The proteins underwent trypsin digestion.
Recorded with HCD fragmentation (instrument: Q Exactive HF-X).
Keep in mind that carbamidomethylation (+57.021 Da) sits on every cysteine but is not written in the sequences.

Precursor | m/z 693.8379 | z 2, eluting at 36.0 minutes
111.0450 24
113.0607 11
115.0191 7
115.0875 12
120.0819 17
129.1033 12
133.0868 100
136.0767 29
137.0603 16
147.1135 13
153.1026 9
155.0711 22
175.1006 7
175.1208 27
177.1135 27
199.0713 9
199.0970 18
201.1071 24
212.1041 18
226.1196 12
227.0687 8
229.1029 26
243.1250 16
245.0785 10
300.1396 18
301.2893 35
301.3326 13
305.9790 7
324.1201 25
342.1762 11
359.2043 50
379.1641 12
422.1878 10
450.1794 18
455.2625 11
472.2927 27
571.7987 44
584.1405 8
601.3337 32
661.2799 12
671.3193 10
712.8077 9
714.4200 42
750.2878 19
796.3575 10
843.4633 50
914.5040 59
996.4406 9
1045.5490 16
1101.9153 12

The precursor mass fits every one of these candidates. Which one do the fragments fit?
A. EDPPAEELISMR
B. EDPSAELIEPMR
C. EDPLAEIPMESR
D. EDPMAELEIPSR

Option: D; peptide: EDPMAELEIPSR. b and y ions that find a matching peak: 4 for A, 4 for B, 4 for C and 10 for D.

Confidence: very strong
Annotated peaks: y8 914.50, y3 359.20, y7 843.46, y10++ 571.80, y6 714.42, y5 601.33, y4 472.29, y1 175.12, b3-H2O 324.12, int. PMA 300.14, y9 1045.55, y4-NH3 455.26, y3-NH3 342.18, b2 245.08, b2-H2O 227.07